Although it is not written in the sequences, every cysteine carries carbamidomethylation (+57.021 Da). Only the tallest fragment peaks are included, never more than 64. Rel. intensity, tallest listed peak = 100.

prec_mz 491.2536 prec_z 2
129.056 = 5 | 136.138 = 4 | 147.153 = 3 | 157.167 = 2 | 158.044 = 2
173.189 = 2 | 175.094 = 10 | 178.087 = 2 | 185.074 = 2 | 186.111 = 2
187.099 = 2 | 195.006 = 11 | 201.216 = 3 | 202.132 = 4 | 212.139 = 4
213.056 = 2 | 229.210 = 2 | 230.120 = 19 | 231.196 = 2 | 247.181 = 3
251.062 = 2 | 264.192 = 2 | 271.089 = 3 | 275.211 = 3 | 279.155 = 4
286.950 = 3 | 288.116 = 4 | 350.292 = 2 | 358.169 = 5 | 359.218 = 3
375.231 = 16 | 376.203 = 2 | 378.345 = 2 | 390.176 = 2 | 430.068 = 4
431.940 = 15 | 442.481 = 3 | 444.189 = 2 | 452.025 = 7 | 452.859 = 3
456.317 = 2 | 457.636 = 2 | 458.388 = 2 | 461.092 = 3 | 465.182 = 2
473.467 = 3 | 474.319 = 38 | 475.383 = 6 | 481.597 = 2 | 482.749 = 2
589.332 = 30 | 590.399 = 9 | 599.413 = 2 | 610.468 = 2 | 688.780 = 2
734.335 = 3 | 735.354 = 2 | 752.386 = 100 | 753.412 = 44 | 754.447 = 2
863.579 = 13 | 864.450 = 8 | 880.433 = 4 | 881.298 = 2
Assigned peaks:
375.231: y3
474.319: y4
589.332: y5
752.386: y6
880.433: y7
230.120: b2
735.354: y6-NH3
482.749: precursor-NH3^2
Best candidate: TQYDVSLR (99%)
Elemental formula: C42H68N12O15; Calculated monoisotopic mass: 980.4927 Da; Error: -0.1 ppm; Intensity explained: 46%; Bonds covered: 5 of 7; Protein: Large ribosomal RNA subunit accumulation protein YCED homolog 2, chloroplastic (At3g19800, Q9C5M1); Residues whose order the peaks leave open: S6-R8

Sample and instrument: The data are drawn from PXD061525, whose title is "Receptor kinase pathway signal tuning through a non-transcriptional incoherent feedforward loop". This one is from Arabidopsis thaliana. Digestion protease: trypsin. The data come from Orbitrap Fusion.